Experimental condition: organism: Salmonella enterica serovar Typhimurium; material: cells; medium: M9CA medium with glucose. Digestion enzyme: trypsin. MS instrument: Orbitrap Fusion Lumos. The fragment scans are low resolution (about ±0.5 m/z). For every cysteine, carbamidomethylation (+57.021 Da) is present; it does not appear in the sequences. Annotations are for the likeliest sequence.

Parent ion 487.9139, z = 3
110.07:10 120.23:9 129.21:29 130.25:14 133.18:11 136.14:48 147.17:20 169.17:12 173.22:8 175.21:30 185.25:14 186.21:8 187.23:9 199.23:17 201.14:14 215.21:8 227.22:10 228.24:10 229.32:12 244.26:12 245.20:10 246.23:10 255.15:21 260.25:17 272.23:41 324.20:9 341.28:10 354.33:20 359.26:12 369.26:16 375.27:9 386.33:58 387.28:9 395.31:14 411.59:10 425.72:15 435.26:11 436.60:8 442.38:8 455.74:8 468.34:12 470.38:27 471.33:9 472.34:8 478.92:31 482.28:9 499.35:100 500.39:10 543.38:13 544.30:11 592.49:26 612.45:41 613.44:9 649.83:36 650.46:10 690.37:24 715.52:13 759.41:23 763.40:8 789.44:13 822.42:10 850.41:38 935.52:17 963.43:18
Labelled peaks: 175.21 is y1; 272.23 is y2; 386.33 is y3; 499.35 is y4; 612.45 is y5; 592.49 is y10^2; 649.83 is y11^2; 435.26 is b3; 690.37 is b6; 850.41 is b7; 425.72 is b7^2; 963.43 is b8; 255.15 is y2-NH3; 369.26 is y3-NH3; 136.14 is Imm-Y; 387.28 is y3 13C; 500.39 is y4 13C; 613.44 is y5 13C
Plausible peptides:
#1 YDRPTGCLLNPR - very strong, 99%
Mods: only the fixed ones
Elemental formula: C62H100N20O19S
Calculated mass: 1460.7194 Da
Precursor mass error: +0.3 ppm
Bonds covered: 9 of 11
Observed mass: 1460.720 Da
Order not fixed by the main ion series: P4-G6